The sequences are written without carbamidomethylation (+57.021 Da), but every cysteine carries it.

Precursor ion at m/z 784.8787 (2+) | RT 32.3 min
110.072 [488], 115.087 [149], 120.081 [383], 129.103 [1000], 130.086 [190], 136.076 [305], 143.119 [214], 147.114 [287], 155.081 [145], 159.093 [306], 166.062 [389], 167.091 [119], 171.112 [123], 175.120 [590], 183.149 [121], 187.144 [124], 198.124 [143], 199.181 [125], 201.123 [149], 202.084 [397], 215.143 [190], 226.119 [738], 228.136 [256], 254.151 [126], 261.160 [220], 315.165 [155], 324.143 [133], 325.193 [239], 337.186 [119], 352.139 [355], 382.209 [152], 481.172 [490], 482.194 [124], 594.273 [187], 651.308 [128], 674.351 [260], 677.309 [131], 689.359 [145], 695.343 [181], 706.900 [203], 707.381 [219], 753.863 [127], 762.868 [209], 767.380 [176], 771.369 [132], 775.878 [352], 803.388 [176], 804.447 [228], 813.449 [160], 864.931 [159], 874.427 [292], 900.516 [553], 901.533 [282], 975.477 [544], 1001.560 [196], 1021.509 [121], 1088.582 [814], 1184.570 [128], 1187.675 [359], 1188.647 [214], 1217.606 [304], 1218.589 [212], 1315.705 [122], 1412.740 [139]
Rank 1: [Formyl]-HWELTAEGEEIAR [medium]
Fragment assignments: immonium H 110.072, immonium W 159.093, b1 166.062, y1 175.120, a2 324.143, b2 352.139, b4 594.273, y6 674.351, b5-H2O 677.309, prec-H2O++ 775.878, y7 803.388, y8 874.427, y9 975.477, y11 1217.606

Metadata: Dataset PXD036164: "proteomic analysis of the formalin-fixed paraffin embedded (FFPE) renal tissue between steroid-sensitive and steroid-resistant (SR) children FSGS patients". The origin of the sample is Homo sapiens. Sample details: material: kidney biopsy, formalin-fixed paraffin-embedded; clinical group: focal segmental glomerulosclerosis (children). The proteins had been digested by trypsin. For these measurements the instrument was Q Exactive HF and fragmentation was done by HCD.